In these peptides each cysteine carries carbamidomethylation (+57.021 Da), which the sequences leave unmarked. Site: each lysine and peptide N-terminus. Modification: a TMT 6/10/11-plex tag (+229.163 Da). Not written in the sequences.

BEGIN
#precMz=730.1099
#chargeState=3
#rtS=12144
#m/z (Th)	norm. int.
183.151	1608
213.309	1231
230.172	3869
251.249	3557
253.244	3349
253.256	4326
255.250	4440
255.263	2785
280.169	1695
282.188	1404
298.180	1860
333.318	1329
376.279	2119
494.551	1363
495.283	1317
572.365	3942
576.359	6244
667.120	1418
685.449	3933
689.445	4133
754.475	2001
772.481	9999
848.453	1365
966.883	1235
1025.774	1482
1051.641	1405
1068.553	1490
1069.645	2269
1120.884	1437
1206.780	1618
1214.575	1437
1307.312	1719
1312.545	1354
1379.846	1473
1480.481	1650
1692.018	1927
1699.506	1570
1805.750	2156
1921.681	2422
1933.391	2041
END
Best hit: TIQLSPISMLSVIAEK
Chance of being right: 90%
Other possibilities: nothing close
Modified residues: only the fixed ones
Bond coverage: 7 of 15
Neutral mass: 2187.308 Da
Specificity: one end was not made by the enzyme
Order not shown by the fragments: T1-Q3, P6-S8, M9-V12, A14-E15
Fragment ions: 772.481 [b5]; 576.359 [y3]; 689.445 [y4]; 572.365 [b3]; 685.449 [b4]; 230.172 [tag ion]; 1069.645 [b8]; 376.279 [y1]; 754.475 [b5-H2O]; 298.180 [int LSP]; 280.169 [y3-NH3^2]; 1051.641 [b8-H2O]

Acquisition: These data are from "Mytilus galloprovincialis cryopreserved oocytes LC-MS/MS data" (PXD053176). Sample: Mytilus galloprovincialis. The protein sample was treated with trypsin for digestion. Run on LTQ Orbitrap Elite.